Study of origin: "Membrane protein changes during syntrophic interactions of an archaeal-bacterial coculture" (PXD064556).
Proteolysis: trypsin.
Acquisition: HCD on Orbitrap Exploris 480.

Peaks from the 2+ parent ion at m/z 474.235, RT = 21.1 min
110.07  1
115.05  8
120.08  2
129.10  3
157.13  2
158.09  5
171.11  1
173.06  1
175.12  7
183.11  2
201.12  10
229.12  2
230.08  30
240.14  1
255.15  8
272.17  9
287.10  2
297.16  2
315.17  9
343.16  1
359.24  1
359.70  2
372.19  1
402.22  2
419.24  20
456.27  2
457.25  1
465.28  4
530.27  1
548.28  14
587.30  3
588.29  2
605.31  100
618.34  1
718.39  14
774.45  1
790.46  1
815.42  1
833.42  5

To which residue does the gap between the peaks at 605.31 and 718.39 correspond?
That is a gap of 113.08, so it matches leucine or isoleucine (L/I) (residue mass 113.08).

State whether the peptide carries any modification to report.
None.

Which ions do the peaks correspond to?
y5 605.31, b3 230.08, y3 419.24, y4 548.28, y6 718.39, internal-DL-CO 201.12, y2 272.17, a4 315.17, b2 115.05, y2-NH3 255.15, y1 175.12, y7 833.42, y1-NH3 158.09, y5-H2O 587.30, F immonium 120.08, y3-NH3 402.22, y6²⁺ 359.70, internal-DL 229.12, internal-LG 171.11, internal-GD 173.06, b4 343.16, y4-H2O 530.27

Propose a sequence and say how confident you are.
- GGDLGEFPR	0.99

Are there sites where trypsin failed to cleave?
Count: 0.

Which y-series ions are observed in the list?
y1, y2, y3, y4, y5, y6 and y7.

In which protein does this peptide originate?
Peptidyl-prolyl cis-trans isomerase C (ppiC, Q72C14, Nitratidesulfovibrio vulgaris), residues 46 to 54.

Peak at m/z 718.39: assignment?
m/z 718.39 is y6: the last 6 residues (LGEFPR), charge 1+.